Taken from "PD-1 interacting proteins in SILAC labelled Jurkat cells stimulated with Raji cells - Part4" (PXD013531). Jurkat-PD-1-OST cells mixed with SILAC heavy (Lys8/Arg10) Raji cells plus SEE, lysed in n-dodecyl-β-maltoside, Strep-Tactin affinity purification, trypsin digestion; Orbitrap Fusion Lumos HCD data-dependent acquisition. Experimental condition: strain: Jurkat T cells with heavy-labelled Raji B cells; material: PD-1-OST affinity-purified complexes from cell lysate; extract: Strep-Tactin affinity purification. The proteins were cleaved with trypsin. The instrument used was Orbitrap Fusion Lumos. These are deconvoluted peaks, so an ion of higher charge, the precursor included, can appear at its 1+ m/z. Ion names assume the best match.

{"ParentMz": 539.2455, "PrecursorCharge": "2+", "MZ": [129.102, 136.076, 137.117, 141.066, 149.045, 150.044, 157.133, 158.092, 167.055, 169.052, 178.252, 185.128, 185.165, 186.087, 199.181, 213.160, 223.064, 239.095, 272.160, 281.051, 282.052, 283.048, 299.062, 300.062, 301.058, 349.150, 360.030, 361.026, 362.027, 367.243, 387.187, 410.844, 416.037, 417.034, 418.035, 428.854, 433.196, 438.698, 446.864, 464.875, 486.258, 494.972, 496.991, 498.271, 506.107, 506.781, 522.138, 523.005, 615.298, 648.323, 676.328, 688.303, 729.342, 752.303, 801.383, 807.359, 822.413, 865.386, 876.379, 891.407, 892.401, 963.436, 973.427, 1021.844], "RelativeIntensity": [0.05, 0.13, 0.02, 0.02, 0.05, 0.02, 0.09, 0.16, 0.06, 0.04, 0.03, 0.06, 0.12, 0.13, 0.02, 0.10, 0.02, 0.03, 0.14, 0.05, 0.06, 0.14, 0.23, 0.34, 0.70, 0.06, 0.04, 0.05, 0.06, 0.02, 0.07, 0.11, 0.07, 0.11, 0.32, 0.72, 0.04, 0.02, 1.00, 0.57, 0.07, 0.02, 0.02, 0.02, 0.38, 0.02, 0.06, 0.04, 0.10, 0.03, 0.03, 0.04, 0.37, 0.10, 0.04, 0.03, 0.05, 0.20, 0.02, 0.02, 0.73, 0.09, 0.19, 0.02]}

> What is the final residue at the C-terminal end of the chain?
R, arginine.

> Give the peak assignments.
892.401 (y7); 729.342 (y6); 158.092 (a2); 272.160 (y2); 186.087 (b2); 136.076 (imm. Y); 615.298 (y5); 963.436 (y8); 486.258 (y4); 387.187 (y3); 349.150 (b3); 185.128 (y1)

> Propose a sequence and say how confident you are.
{"NAYNEVDSR(+10)": "near certain, 99%"}